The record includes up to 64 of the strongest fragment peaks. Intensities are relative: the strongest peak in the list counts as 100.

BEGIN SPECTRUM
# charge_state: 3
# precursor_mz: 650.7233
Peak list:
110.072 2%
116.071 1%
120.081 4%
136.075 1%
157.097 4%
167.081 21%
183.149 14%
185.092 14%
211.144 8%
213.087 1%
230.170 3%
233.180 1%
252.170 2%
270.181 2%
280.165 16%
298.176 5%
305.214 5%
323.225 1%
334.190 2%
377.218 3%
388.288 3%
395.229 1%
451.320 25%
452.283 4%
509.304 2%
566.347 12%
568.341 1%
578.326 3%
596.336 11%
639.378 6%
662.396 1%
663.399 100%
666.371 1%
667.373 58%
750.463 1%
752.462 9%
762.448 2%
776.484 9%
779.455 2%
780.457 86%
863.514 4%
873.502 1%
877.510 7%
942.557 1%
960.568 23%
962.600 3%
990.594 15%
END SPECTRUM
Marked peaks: 120.081 (imm. F), 157.097 (internal PS-28), 167.081 (internal PS-18), 183.149 (internal IP-28), 185.092 (internal PS), 211.144 (internal IP), 213.087 (internal PD), 280.165 (internal IPS-18), 298.176 (internal IPS), 305.214 (intact tag), 395.229 (internal PIPS), 451.320 (y1), 452.283 (b1), 509.304 (b2), 566.347 (y2), 568.341 (a3), 578.326 (b3-18), 596.336 (b3), 639.378 (a4), 663.399 (y3), 667.373 (b4), 752.462 (a5), 762.448 (b5-18), 776.484 (y4), 780.457 (b5), 863.514 (y5), 877.510 (b6), 942.557 (y6-18), 960.568 (y6), 962.600 (a7), 990.594 (b7)
Sequence: [TMTpro]-FGSAIPIPSLPDK[TMTpro]
Estimated probability: 99%
Modified residues: a TMTpro tag on the N-terminus and a TMTpro tag on K13
Chemical formula: C79[13C]14H150N16[15N]4O24
Theoretical neutral mass: 1949.1483 Da
Bond coverage: 12 of 12
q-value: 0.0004
Source protein: Sorting nexin (SNX9, A0A9F3W0I2)
Residues: 285-297
Measured neutral mass: 1949.148 Da
Order taken from the database: none

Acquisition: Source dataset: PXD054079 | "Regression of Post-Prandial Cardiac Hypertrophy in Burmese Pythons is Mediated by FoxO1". Sample from Python bivittatus. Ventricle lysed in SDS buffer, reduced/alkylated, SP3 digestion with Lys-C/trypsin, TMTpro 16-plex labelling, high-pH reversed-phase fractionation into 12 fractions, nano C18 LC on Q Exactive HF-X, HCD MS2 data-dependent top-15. Sample details: material: heart ventricle tissue; mixed: pooled feeding timepoints (TMT multiplex). Digestion was done with trypsin. What were the spectra measured on? Q Exactive HF-X. Where isotope peaks gave a fragment's charge, it was converted to its singly charged m/z.